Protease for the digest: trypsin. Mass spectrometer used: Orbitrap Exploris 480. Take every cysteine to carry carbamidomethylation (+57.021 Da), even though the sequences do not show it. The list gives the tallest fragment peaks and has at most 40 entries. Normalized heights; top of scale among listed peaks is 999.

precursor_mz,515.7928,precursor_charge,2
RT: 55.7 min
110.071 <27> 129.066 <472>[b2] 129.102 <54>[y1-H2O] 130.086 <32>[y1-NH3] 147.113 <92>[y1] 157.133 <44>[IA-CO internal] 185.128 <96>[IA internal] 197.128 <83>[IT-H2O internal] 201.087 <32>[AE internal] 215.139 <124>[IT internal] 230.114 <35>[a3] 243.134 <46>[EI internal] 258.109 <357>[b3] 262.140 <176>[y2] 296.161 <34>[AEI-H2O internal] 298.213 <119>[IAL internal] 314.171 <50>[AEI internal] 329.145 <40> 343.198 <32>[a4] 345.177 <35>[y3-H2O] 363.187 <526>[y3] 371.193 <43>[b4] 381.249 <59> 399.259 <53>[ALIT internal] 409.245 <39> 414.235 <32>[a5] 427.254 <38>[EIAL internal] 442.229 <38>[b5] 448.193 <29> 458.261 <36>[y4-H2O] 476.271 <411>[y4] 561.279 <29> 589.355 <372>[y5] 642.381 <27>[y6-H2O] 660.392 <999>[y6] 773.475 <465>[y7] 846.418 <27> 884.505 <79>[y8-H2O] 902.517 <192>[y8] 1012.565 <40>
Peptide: GAEIALITDK [0.99]
Mods: none
Chemical formula: C45H79N11O16
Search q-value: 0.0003
Measured neutral mass: 1029.571 Da
Order not fixed by the main ion series: G1-A2